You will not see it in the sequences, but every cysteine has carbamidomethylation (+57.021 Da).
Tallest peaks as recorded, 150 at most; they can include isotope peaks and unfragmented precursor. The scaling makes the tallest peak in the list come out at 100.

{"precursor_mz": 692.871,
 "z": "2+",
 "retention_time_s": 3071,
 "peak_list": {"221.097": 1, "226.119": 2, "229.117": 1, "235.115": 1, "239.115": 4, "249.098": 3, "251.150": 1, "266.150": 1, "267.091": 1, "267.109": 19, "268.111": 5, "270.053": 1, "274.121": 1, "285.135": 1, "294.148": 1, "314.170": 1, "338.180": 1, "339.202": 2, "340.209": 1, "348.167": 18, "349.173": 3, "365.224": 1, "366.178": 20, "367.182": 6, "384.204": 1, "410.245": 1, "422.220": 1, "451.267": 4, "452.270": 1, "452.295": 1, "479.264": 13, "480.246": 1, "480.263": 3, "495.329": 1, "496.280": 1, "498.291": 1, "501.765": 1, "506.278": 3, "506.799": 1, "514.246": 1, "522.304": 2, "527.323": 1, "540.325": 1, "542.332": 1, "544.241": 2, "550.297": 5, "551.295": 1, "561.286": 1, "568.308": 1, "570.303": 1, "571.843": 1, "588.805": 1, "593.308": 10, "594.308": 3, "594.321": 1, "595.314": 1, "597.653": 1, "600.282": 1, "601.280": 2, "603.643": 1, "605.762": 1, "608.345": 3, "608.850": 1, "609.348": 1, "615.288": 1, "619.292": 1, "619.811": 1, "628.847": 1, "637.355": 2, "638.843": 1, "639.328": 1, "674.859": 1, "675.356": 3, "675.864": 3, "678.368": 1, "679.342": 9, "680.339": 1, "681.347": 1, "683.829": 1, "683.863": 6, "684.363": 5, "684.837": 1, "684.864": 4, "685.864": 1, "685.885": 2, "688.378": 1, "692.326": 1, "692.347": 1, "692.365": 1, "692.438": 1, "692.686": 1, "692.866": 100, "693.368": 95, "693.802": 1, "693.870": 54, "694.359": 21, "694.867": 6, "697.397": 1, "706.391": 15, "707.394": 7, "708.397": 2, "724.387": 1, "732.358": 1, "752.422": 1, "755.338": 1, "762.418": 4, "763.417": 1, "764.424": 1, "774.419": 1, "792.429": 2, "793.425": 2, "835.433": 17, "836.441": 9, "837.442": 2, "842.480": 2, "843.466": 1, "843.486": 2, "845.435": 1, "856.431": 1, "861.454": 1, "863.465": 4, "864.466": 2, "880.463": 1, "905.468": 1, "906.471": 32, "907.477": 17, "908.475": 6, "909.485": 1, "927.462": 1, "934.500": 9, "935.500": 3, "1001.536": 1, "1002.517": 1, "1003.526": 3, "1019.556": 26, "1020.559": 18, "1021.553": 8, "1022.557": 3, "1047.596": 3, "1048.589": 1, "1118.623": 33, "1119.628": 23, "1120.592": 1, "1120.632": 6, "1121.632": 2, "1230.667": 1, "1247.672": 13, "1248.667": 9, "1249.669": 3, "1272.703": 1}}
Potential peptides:
* HEVIAELSTMVR [0.99]
Molecular formula: C59H101N17O19S; Theoretical neutral mass: 1383.7180 Da; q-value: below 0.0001; Observed mass: 1383.727 Da; Order taken from the database: T9-R12
What each peak is: y4 at 506.278, y5 at 593.308, y6 at 706.391, y7 at 835.433, y8 at 906.471, y9 at 1019.556, y10 at 1118.623, y11 at 1247.672, b2 at 267.109, b3 at 366.178, b4 at 479.264, b5 at 550.297, b6 at 679.342, b7 at 792.429, y6-H2O at 688.378, y9-H2O at 1001.536, y9-NH3 at 1002.517, y9-NH3++ at 501.765, b2-H2O at 249.098, b3-H2O at 348.167, b7-H2O at 774.419, b8-H2O at 861.454, a2 at 239.115, a3 at 338.180, a4 at 451.267, a5 at 522.304, prec-H2O++ at 683.863, prec++ at 692.866, int EV at 229.117, int IAE at 314.170, b2 13C at 268.111, b3-H2O 13C at 349.173, b3 13C at 367.182, a4 13C at 452.270, b4 13C at 480.263, b5 13C at 551.295, y5 13C at 594.308, y5 13C2 at 595.314, b6 13C at 680.339, prec-H2O++ 13C at 684.363, prec-H2O++ 13C2 at 684.864, prec++ 13C at 693.368, prec++ 13C2 at 693.870, y6 13C at 707.394, y6 13C2 at 708.397, y7 13C at 836.441, y7 13C2 at 837.442, y8 13C at 907.477, y8 13C2 at 908.475, y8 13C3 at 909.485, y9 13C at 1020.559, y10 13C at 1119.628, y10 13C2 at 1120.632, y10 13C3 at 1121.632, y11 13C at 1248.667, y11 13C2 at 1249.669

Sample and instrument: The sample derives from Adineta vaga. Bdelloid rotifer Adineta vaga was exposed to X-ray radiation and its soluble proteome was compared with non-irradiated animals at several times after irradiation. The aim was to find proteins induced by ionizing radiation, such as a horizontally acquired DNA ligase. Sample conditions: material: whole animal soluble protein extract. Digestion: trypsin. These spectra were measured on timsTOF Pro.